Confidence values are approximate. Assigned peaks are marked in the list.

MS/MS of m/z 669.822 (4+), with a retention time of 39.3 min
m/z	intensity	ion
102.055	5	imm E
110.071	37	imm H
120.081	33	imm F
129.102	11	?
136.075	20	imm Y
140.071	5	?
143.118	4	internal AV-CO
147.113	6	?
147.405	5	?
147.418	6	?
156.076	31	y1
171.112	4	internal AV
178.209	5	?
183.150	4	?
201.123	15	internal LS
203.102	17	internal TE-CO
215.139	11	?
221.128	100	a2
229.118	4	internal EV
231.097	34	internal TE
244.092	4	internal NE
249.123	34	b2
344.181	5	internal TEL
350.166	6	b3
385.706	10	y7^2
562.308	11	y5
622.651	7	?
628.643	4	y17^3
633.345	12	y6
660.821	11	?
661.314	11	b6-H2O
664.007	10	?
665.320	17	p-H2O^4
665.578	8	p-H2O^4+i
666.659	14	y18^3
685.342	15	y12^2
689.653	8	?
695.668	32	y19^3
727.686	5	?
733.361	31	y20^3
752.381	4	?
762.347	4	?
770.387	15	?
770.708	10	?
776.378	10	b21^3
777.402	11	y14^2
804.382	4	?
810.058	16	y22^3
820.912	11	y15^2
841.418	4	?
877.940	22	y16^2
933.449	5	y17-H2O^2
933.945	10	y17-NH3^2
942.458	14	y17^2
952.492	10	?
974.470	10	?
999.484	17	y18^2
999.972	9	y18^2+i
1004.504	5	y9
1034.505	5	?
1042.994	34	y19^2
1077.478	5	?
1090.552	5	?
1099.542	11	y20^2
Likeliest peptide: TFTELSNENSALHEVYAHAVLGHH [99%]
Modified residues: none
Chemical formula: C118H174N34O38
Calculated monoisotopic mass: 2675.2728 Da
Neutral mass: 2675.259 Da
Termini: one end was not made by the enzyme

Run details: Experimental condition: run type: standard; material: synthetic tryptic peptide pool. Spectra were recorded on Orbitrap Fusion ETD using HCD fragmentation. The peptides are synthetic standards.